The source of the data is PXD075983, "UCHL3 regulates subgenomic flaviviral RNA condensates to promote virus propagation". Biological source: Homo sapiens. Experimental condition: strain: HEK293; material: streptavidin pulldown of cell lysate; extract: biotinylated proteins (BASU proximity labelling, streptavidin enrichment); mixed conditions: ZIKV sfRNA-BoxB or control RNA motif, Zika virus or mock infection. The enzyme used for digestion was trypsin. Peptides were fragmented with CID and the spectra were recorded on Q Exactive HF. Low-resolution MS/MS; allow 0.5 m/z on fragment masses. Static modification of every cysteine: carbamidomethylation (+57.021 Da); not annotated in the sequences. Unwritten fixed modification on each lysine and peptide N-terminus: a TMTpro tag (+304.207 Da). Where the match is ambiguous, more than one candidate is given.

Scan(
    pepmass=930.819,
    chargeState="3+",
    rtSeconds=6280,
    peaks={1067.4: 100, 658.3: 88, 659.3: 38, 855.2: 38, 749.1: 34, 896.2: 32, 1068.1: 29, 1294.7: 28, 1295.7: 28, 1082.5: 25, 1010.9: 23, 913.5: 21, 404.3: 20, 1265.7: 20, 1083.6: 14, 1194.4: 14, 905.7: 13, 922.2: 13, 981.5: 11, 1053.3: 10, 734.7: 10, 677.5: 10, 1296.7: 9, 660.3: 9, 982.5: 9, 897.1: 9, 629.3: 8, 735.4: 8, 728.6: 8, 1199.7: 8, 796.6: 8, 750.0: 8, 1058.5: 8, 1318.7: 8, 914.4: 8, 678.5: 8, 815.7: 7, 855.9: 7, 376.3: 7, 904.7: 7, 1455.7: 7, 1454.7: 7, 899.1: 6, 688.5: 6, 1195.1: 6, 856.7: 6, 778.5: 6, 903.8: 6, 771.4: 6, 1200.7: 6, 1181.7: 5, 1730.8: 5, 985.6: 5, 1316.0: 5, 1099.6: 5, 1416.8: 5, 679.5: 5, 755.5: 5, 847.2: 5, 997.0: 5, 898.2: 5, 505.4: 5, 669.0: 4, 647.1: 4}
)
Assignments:
a1	376.3
b1	404.3
b4	629.3
y6	658.3
y6 iso1	659.3
b10^2+	669.0
b5	728.6
b11^2+	749.1
y7	771.4
y14^2+ or y22^3+	796.6
y15^2+	847.2
b13^2+	855.2
b14^2+	905.7
y9	981.5
y9 iso1	982.5
b7	985.6
b16^2+	1010.9
b17^2+	1067.4
y10	1082.5
y10 iso1	1083.6
b9-H2O	1181.7
y22^2+	1194.4
b9	1199.7
b9 iso1	1200.7
y12	1294.7
y12 iso1	1295.7
b10-H2O	1318.7
y13	1454.7
y13 iso1	1455.7
Candidate: VPAGVQELTHCPDTPLLPPSDSR
How sure: very high, 99%
Modifications: only the fixed ones | Calculated monoisotopic mass: 2789.4343 Da | Matched intensity: 64% | Protein: Isoform 6 of Ankyrin repeat and KH domain-containing protein 1 (ANKHD1, Q8IWZ3-6) | Measured neutral mass: 2789.435 Da | Order not fixed by the main ion series: P2-G4, Q6-E7, P12-D13, P15-L16, P18-R23